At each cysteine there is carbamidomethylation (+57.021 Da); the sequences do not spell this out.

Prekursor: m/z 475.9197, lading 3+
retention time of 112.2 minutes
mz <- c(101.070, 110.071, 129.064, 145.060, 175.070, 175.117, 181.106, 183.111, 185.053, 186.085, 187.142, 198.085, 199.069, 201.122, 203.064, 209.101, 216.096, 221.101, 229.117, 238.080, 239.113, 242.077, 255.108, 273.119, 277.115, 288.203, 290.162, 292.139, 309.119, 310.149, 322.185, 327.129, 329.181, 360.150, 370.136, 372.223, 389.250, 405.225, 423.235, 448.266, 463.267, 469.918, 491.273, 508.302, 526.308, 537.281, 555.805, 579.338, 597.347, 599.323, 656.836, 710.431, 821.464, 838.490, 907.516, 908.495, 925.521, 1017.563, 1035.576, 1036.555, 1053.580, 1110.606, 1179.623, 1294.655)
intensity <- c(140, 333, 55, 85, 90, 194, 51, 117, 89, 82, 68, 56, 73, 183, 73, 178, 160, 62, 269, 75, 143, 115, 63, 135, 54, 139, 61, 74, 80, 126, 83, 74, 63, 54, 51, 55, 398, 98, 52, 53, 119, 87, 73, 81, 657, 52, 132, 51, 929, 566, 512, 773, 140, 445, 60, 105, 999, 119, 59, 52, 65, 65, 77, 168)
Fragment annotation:
175.117,y1 +R
288.203,y2 +L
389.250,y3 +T
526.308,y4 +H
597.347,y5 +A
710.431,y6 +L
838.490,y7 +Q
925.521,y8 +S
463.267,y8++
1053.580,y9 +Q
1110.606,y10 +G
555.805,y10++
599.323,y11++ +S
656.836,y12++ +D
229.117,b2 +ID
372.223,y3-NH3
508.302,y4-H2O
579.338,y5-H2O
821.464,y7-NH3
907.516,y8-H2O
908.495,y8-NH3
1035.576,y9-H2O
1036.555,y9-NH3
1179.623,y11-H2O
1294.655,y12-H2O
201.122,a2
469.918,parent-H2O+++
145.060,internal SG
175.070,internal DS-CO
198.085,internal QS-H2O
203.064,internal DS
216.096,internal QS
239.113,internal HT
255.108,internal SGQ-H2O
273.119,internal SGQ
292.139,internal AHT-H2O
310.149,internal AHT
322.185,internal LAH
329.181,internal SQL
360.150,internal SGQS
423.235,internal LAHT
101.070,immonium Q
110.071,immonium H
Call: IDSGQSQLAHTLR, 0.99
Intensity explained: 84%
Bond coverage: 12 of 12
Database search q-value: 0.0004
Observed mass: 1424.737 Da
Order not fixed by the main ion series: none

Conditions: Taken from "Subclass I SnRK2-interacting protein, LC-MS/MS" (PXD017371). Sample organism: Arabidopsis thaliana. Conditions of this sample: material: seedlings, GFP immunoprecipitate; extract: anti-GFP co-immunoprecipitation. Proteolysis: trypsin. Mass spectrometer: TripleTOF 5600.